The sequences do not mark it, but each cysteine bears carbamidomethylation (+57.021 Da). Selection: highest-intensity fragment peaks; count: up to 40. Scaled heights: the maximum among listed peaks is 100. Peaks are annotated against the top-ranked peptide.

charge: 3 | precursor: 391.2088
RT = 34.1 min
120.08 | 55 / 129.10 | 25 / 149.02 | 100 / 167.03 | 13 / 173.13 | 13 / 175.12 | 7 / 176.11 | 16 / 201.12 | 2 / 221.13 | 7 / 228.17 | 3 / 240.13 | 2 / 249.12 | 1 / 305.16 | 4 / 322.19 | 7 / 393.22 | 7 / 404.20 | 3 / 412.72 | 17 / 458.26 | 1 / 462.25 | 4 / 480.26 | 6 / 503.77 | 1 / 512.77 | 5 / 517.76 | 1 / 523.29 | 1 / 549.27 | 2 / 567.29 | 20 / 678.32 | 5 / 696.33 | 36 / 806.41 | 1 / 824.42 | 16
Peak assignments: 175.12 is y1; 322.19 is y2; 393.22 is y3; 480.26 is y4; 567.29 is y5; 696.33 is y6; 824.42 is y7; 412.72 is y7^2; 462.25 is y8^2; 512.77 is y9^2; 249.12 is b2; 305.16 is y2-NH3; 549.27 is y5-H2O; 678.32 is y6-H2O; 806.41 is y7-H2O; 404.20 is y7-NH3^2; 503.77 is y9-H2O^2; 221.13 is a2; 173.13 is internal-TV-CO; 201.12 is internal-TV; 228.17 is internal-VK; 458.26 is internal-TVKE; 120.08 is Imm-F
Peptide: FTVKESSAFR
Estimated confidence: 99%
PTMs: none | Elemental formula: C53H82N14O16 | Calculated mass: 1170.6033 Da | Precursor error: +1.1 ppm | Share of listed intensity explained: 59% | Bonds covered: 9 of 9 | Measured neutral mass: 1170.605 Da

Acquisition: The sample analysed here came from Homo sapiens. The method of fragmentation was HCD.